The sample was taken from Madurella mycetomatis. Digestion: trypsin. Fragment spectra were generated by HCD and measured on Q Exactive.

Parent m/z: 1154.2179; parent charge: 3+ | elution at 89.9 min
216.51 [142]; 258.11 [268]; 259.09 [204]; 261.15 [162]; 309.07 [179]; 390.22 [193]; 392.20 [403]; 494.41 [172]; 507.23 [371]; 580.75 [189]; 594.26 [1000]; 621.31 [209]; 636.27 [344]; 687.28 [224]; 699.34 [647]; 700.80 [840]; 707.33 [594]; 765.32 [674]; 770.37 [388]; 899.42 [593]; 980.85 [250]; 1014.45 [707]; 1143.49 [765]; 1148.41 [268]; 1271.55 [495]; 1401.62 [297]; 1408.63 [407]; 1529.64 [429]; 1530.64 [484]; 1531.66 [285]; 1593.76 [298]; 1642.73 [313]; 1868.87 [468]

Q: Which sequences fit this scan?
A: RGVAAEDAEDEQEELLIAIEDDQTLLSDMNK
Confidence: 99%

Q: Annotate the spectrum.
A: 258.11 (int EQ); 259.09 (int EE); 261.15 (y2); 392.20 (y3); 507.23 (y4); 594.26 (y5); 636.27 (b12++); 699.34 (b7); 700.80 (b13++); 707.33 (y6); 765.32 (b14++); 770.37 (b8); 899.42 (b9); 1014.45 (b10); 1143.49 (b11); 1271.55 (b12); 1408.63 (y12); 1529.64 (b14); 1530.64 (b14 13C); 1642.73 (b15); 1868.87 (b17)

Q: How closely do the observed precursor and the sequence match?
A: m/z (calc) = 1154.2139; error = +3.5 ppm.

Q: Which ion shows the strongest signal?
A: The m/z 594.26 peak is y5, meaning the last 5 residues (SDMNK), charge 1+.

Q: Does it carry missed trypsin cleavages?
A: 1 altogether: after R1.

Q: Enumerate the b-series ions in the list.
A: b7, b8, b9, b10, b11, b12, b13, b14, b15 and b17.